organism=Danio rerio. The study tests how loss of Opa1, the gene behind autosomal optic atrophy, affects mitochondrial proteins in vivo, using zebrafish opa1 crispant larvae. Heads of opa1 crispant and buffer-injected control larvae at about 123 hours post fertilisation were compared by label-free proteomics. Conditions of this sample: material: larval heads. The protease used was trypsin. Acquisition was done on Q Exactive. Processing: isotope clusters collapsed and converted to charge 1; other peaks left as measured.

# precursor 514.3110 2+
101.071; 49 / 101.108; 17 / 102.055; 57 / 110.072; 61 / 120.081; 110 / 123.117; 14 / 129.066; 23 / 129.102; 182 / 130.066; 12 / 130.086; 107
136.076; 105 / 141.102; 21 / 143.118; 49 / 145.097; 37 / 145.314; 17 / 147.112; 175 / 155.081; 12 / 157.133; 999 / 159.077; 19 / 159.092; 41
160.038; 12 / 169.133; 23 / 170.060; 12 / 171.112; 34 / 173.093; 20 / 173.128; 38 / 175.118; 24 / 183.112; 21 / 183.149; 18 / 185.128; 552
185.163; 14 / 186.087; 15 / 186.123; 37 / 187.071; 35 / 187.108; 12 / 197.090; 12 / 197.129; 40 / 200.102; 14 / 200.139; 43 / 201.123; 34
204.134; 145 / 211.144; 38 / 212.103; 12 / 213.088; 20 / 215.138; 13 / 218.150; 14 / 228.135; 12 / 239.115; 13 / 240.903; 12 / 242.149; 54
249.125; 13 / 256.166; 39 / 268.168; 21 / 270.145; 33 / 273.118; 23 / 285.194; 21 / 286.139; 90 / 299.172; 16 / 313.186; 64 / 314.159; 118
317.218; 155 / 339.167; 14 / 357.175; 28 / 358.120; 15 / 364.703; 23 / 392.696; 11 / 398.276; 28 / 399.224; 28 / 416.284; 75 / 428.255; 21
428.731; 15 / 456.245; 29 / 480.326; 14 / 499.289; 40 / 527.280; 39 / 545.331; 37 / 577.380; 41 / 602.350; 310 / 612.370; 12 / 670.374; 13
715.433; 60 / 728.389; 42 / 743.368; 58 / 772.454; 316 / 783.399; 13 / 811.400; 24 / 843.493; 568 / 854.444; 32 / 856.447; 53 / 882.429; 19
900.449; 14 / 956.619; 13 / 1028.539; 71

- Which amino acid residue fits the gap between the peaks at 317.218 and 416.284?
  The gap is 99.066, which matches valine (V), residue mass 99.068.

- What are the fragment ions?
  y1 +K (147.112), y2 +G (204.134), y3 +L (317.218), y4 +V (416.284), y5 +E (545.331), y6 +G (602.350), y7 +I (715.433), y8 +G (772.454), y9 +A (843.493), b2 +AL (185.128), b3 +A (256.166), b4 +G (313.186), y1-H2O (129.102), y1-NH3 (130.086), y2-H2O (186.123), y2-NH3 (187.108), y4-H2O (398.276), a2 (157.133), a4 (285.194), int(AG-CO) (101.071), int(AG) (129.066), int(GI-CO) (143.118), int(GE-CO) (159.077), int(GI) (171.112), int(GE) (187.071), int(GIG) (228.135), int(LAG) (242.149), int(GEV) (286.139), int(AGIG) (299.172), int(GIGE) (357.175), int(IGEV) (399.224), K immonium (101.108), E immonium (102.055)

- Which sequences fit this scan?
  ALAGIGEVLGK
Estimated probability: 0.99

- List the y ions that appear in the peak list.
  y1, y2, y3, y4, y5, y6, y7, y8 and y9.

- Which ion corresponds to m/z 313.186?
  The ion b4 accounts for m/z 313.186: the first 4 residues (ALAG), charge 1+.